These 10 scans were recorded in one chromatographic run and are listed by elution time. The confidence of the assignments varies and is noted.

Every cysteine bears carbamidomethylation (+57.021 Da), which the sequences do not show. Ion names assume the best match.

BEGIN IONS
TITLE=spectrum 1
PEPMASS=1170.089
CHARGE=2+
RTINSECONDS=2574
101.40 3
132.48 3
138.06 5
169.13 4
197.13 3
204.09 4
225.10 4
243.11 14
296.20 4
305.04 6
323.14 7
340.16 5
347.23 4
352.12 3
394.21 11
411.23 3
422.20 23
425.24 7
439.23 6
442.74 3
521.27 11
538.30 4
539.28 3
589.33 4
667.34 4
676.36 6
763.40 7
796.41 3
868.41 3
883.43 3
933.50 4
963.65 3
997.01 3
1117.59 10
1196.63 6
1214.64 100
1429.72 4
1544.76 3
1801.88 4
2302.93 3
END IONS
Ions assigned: y3 +LSK = 347.23; y5 +NQ = 589.33; y6 +S = 676.36; y7 +S = 763.40; y9 +GL = 933.50; y11 +PS = 1117.59; y12 +P = 1214.64; y14 +SQ = 1429.72; b2 +QN = 243.11; b3 +P = 340.16; b4 +V = 439.23; b5 +V = 538.30; b6 +E = 667.34; y12-H2O = 1196.63; b2-H2O = 225.10; b3-NH3 = 323.14; b4-NH3 = 422.20; b5-NH3 = 521.27; a4 = 411.23; PV-CO internal = 169.13; PV internal = 197.13; PVV internal = 296.20; PVVE internal = 425.24; PPSGLS internal = 539.28
Match: QNPVVEQNSQPPSGLSSNQLSK at M+1 (moderate) or QNPVVEQN[Deamidated]SQPPSGLSSNQLSK (very low)
The extra dalton could be deamidation or an isotope peak.

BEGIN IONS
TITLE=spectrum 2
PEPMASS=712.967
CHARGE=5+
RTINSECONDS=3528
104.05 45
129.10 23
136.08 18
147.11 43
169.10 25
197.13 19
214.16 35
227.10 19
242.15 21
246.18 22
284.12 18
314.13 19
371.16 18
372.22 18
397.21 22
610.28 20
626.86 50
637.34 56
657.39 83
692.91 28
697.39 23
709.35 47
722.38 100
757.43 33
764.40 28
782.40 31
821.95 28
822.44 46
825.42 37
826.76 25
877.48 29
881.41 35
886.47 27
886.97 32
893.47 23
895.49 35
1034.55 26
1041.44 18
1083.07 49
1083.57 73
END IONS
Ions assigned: y1 +K = 147.11; y3 +PQ = 372.22; y12^2 = 657.39; y13^2 +A = 692.91; y14^2 +E = 757.43; y15^2 +E = 821.95; y16^2 +E = 886.47; y19^2 +PAQ = 1034.55; y20^2 +P = 1083.07; y20^3 = 722.38; y23^3 +PES = 826.76; b2 +QL = 242.15; b8 = 782.40; b9 +L = 895.49; y1-H2O = 129.10; b8-H2O = 764.40; b9-H2O = 877.48; a2 = 214.16; PA internal = 169.10; PV internal = 197.13; PE internal = 227.10; GPE internal = 284.12; PES internal = 314.13; GPES internal = 371.16; PALD internal = 397.21; Imm-M = 104.05; y16^2 iso1 = 886.97; y20^2 iso1 = 1083.57
Match: QLPALDGSLMGPESPPAQEEEAPVSPHKKPAPQK (high)

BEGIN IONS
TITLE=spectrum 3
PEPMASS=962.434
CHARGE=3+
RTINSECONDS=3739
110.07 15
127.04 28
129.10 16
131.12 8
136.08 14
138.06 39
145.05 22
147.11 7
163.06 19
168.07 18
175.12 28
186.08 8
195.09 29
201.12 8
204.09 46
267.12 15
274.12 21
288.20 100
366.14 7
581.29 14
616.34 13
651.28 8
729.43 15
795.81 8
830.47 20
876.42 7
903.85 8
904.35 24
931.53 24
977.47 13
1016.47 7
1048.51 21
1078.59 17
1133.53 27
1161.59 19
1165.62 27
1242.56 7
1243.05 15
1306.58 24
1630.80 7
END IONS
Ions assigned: y1 +R = 175.12; y2 +I = 288.20; y5 +NVD = 616.34; y6 +L = 729.43; y7 +T = 830.47; y8 +T = 931.53; y9 +F = 1078.59; y10 +S = 1165.62; y16^2 = 1016.47; y18^2 +PH = 1133.53; b2 +IC = 274.12; b10^2 = 651.28; b12^2 +CE = 795.81; b14^2 +ES = 903.85; Imm-H = 110.07; Imm-Y = 136.08; b14^2 iso1 = 904.35
Match: ICQGCPHRYECEESFTTLNVDIR at M+1 (high)

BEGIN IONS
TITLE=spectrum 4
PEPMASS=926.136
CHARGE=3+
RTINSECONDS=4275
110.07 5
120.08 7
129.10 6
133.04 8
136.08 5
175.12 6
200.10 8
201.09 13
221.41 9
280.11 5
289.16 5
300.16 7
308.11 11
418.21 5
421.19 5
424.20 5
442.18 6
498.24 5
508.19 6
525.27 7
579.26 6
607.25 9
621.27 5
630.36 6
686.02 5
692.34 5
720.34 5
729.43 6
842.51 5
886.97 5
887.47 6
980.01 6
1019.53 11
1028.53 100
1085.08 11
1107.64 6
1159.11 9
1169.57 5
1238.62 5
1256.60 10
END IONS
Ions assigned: y1 +R = 175.12; y3 +GG = 289.16; y4 +E = 418.21; y6 +LV = 630.36; y7 +V = 729.43; y8 +I = 842.51; y10 +HQ = 1107.64; y16^2 = 886.97; y18^2 +GE = 980.01; y19^2 +P = 1028.53; y20^2 +I = 1085.08; y22^2 +CF = 1238.62; b2 +EA = 201.09; b3 +V = 300.16; b5 +CF = 607.25; b6 +I = 720.34; y19-H2O^2 = 1019.53; b4-H2O = 442.18; a5 = 579.26; a6 = 692.34; CF-CO internal = 280.11; CF internal = 308.11; CFI internal = 421.19; Imm-H = 110.07; Imm-F = 120.08; Imm-C(cam) = 133.04; y16^2 iso1 = 887.47
Match: EAVCFIPGEGHTLQEHQIVLVEGGR at M+1 (high)

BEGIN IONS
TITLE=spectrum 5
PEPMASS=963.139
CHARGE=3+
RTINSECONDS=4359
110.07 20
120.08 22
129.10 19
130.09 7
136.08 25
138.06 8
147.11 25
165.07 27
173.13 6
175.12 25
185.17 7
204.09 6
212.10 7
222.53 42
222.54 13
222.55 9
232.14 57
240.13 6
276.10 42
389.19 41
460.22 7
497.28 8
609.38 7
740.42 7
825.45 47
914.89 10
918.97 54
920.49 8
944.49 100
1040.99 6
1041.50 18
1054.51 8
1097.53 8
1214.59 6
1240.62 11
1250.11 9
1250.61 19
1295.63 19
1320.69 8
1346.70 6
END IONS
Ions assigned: y1 +K = 147.11; y6 = 740.42; y11 = 1320.69; y15^2 = 918.97; y17^2 +ED = 1040.99; y18^2 +L = 1097.53; y20^2 +SF = 1214.59; y21^2 +A = 1250.11; b2 +M[Oxidation]Q = 276.10; b3 +L = 389.19; b4 +A = 460.22; y1-H2O = 129.10; y1-NH3 = 130.09; b2-CH4SO = 212.10; Imm-H = 110.07; Imm-F = 120.08; Imm-Y = 136.08; y21^2 iso1 = 1250.61
Match: M[Oxidation]QLASFLEDPQYQDQHSLHTEIIK (high)

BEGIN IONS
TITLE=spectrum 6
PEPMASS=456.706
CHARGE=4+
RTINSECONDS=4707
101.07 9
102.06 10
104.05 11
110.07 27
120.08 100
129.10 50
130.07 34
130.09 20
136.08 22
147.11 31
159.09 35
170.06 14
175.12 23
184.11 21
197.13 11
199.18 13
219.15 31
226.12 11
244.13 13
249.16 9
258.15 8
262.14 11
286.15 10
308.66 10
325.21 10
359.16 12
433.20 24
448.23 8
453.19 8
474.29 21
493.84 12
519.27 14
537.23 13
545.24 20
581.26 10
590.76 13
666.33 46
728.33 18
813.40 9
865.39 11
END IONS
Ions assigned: y1 +K = 147.11; y5 = 581.26; y6 +F = 728.33; y7 +H = 865.39; y7^2 = 433.20; y9^2 +WE = 590.76; b2 +DK = 244.13; b3 +D = 359.16; b4 +W = 545.24; y1-H2O = 129.10; y1-NH3 = 130.09; y2-H2O = 258.15; b2-H2O = 226.12; WEH internal = 453.19; Imm-E = 102.06; Imm-M = 104.05; Imm-H = 110.07; Imm-F = 120.08; Imm-W = 159.09
Match: DKDWVWEHFSSMEK (very high)

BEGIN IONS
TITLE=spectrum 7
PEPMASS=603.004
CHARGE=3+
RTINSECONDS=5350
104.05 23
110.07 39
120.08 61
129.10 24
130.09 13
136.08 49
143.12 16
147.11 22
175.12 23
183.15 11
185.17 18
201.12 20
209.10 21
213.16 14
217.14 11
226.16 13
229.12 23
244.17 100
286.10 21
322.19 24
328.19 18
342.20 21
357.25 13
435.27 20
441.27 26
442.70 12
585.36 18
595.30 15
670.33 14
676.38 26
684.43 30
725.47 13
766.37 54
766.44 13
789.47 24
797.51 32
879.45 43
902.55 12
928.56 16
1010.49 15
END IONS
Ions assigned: y1 +K = 147.11; y2 +P = 244.17; y3 +I = 357.25; y5 +EV = 585.36; y6 +V = 684.43; y7 +L = 797.51; y8 +M = 928.56; b2 +AH = 209.10; b3 +I = 322.19; b4 +L = 435.27; b5 +C = 595.30; b7 +GN = 766.37; b8 +L = 879.45; b9 +M = 1010.49; y1-H2O = 129.10; y1-NH3 = 130.09; y2-H2O = 226.16; LV-CO internal = 185.17; VE-CO internal = 201.12; LV internal = 213.16; VE internal = 229.12; VEV internal = 328.19; LVE internal = 342.20; LVEV internal = 441.27; Imm-M = 104.05; Imm-H = 110.07
Match: AHILCGNLMLVEVIPK (very high)

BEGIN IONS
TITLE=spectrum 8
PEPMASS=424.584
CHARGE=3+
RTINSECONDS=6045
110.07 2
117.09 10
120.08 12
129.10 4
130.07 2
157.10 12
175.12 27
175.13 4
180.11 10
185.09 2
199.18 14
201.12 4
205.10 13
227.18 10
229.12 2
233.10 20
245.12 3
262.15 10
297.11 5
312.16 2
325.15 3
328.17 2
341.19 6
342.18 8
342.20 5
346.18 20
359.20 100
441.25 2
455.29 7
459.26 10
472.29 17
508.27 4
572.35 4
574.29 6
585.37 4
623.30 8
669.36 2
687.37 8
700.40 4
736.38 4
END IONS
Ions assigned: y1 +R = 175.12; y2 +S = 262.15; y3 +P = 359.20; y3^2 = 180.11; y4 +L = 472.29; y5 +I = 585.37; y6 +D = 700.40; b2 +TM = 233.10; b3 +L = 346.18; b4 +L = 459.26; b5 +L = 572.35; b6 +D = 687.37; y2-NH3 = 245.12; y3-H2O = 341.19; y3-NH3 = 342.18; b3-H2O = 328.17; b4-H2O = 441.25; b6-H2O = 669.36; a2 = 205.10; PS-CO internal = 157.10; PS internal = 185.09; LL-CO internal = 199.18; LD-CO internal = 201.12; LL internal = 227.18; LD internal = 229.12; LLD internal = 342.20; LLLD internal = 455.29
Match: TMLLLDILPSR (very high)

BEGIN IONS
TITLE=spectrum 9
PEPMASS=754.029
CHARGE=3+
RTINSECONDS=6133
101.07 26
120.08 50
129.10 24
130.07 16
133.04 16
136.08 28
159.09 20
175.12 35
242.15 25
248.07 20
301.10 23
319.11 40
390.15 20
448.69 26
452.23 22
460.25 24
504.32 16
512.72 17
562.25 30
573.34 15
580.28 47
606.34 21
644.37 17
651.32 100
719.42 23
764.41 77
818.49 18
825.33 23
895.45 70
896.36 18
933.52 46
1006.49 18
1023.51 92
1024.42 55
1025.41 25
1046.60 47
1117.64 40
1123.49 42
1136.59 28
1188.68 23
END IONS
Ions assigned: y1 +R = 175.12; y3 +NY = 452.23; y4 +Q = 580.28; y5 +A = 651.32; y6 +L = 764.41; y7 +M = 895.45; y8 +Q = 1023.51; y9 +I = 1136.59; b8 = 825.33; b9 +A = 896.36; b10 +Q = 1024.42; b11 +V = 1123.49; IQ internal = 242.15; Imm-Q = 101.07; Imm-Y = 136.08
Match: MPYSGMTGAQVIQMLAQNYR at M+1 (high)
Probably co-isolated: CSAAALDVLANVFR, charge 2, m/z 753.89; its peaks: b2 = 248.07; b3 = 319.11; b4 = 390.15; y5 = 606.34; y6 = 719.42; y7 = 818.49; y8 = 933.52; y9 = 1046.60; y10 = 1117.64; y11 = 1188.68

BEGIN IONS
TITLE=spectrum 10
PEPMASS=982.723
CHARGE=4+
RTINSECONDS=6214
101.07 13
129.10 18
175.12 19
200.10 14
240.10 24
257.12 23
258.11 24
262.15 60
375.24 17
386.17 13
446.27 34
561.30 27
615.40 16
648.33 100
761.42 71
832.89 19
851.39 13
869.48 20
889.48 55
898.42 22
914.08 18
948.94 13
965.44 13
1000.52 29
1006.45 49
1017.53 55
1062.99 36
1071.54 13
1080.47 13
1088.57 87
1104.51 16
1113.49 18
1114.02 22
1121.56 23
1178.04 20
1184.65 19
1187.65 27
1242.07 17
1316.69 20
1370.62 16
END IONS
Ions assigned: y1 +R = 175.12; y2 +S = 262.15; y3 +I = 375.24; y4 +A = 446.27; y5 +D = 561.30; y6 +S = 648.33; y7 +I = 761.42; y8 +Q = 889.48; y9 +Q = 1017.53; y10 +A = 1088.57; y11 +V = 1187.65; y12 +E = 1316.69; b8 = 965.44; b9 +D = 1080.47; b14^2 = 832.89; b15^2 +M = 898.42; b16^2 +T = 948.94; b17^2 +D = 1006.45; b18^2 +I = 1062.99; b20^2 +TE = 1178.04; b21^2 +Q = 1242.07; b23^2 +QE = 1370.62; b23^3 = 914.08; y10-NH3 = 1071.54; b19-H2O^2 = 1104.51; AQ internal = 200.10; EQ-H2O internal = 240.10; QQ internal = 257.12; EQ internal = 258.11; EQQ internal = 386.17; Imm-Q = 101.07
Match: KAYQDMDIDKVDELMTDITEQQEVAQQISDAISR at M+1 (high)

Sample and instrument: Taxon: Homo sapiens. Sample details: material: bladder tissue; method: LC-MS/MS, Q Exactive HF. Proteins were digested with trypsin. Dissociation method: HCD.